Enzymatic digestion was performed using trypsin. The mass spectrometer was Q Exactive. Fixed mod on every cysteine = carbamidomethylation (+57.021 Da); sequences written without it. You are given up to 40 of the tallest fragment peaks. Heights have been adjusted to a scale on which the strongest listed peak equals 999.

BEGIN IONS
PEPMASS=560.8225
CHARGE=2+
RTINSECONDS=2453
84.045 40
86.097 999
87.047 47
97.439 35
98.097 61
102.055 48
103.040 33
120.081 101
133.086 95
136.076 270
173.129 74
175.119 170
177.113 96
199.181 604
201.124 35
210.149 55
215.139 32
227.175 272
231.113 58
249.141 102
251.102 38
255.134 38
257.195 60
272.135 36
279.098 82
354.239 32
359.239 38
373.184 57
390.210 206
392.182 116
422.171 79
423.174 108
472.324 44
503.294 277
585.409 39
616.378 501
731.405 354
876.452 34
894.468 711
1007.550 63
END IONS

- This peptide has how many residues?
  9 residues.

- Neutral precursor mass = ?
  1119.630 Da = 2 × (m/z − 1.00728).

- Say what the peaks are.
  - y1, 175.119
- y3, 390.210
- y4, 503.294
- y5, 616.378
- y6, 731.405
- y7, 894.468
- y8, 1007.550
- b2, 227.175
- y2-NH3, 272.135
- y3-NH3, 373.184
- y7-H2O, 876.452
- a2, 199.181
- int IT, 215.139
- int YD-CO, 251.102
- int YD, 279.098
- int LYD, 392.182
- Imm-L/I, 86.097
- Imm-Y, 136.076

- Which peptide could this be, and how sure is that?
  LLYDLITNR
How sure: 99%